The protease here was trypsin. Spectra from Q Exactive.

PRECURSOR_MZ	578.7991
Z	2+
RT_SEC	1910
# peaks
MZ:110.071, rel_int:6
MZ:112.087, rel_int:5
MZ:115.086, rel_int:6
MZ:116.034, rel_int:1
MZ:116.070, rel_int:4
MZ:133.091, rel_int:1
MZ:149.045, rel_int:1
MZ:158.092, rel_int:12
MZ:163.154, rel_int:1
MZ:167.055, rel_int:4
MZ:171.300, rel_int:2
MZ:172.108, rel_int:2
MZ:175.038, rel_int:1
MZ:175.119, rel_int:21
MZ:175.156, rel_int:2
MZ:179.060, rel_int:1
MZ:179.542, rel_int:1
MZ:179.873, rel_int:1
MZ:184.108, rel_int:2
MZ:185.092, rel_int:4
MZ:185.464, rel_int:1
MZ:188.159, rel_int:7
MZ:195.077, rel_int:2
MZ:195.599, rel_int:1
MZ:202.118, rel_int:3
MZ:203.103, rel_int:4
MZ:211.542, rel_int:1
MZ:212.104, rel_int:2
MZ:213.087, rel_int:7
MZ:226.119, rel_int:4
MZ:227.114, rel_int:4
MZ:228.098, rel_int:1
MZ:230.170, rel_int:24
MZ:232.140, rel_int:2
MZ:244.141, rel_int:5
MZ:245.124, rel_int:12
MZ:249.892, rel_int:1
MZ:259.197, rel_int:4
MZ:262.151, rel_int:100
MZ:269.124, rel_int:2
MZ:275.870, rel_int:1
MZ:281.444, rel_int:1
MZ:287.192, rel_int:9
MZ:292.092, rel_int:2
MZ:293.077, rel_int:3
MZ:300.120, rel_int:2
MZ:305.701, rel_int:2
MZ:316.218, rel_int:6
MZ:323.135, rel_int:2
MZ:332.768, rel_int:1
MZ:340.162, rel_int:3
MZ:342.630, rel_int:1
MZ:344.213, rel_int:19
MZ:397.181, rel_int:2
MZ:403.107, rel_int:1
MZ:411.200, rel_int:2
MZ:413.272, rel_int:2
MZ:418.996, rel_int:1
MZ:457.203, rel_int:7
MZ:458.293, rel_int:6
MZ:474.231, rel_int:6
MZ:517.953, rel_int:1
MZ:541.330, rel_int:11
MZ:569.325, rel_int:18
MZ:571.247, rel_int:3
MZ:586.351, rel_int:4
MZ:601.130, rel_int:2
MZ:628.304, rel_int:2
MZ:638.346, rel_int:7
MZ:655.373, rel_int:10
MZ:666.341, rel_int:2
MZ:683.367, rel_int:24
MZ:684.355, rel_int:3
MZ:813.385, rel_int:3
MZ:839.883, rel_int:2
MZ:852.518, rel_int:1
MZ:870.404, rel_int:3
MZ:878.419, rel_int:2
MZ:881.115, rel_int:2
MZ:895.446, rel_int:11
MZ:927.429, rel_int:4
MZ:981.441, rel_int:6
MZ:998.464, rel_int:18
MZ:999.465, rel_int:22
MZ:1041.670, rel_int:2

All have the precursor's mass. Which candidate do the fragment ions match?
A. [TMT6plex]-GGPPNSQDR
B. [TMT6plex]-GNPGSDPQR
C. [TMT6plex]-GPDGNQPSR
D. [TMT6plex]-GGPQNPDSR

Option: D; peptide: [TMT6plex]-GGPQNPDSR. Series b and y, matched ions: 5 for A, 3 for B, 5 for C and 10 for D.

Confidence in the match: 0.99
Identified fragments: 112.087 = immonium R-NH3, 158.092 = y1-NH3, 175.119 = y1, 184.108 = internal NP-CO, 185.092 = internal PD-CO, 212.104 = internal NP, 213.087 = internal PD, 226.119 = internal PQ, 230.170 = whole tag, 244.141 = y2-H2O, 245.124 = y2-NH3, 259.197 = a1, 262.151 = y2, 287.192 = b1, 300.120 = internal PDS, 316.218 = a2, 340.162 = internal PQN, 344.213 = b2, 397.181 = internal GPQN, 413.272 = a3, 457.203 = y4-NH3, 474.231 = y4, 541.330 = a4, 569.325 = b4, 571.247 = y5-NH3, 655.373 = a5, 666.341 = b5-NH3, 683.367 = b5, 813.385 = y7, 870.404 = y8, 878.419 = b7-NH3, 895.446 = b7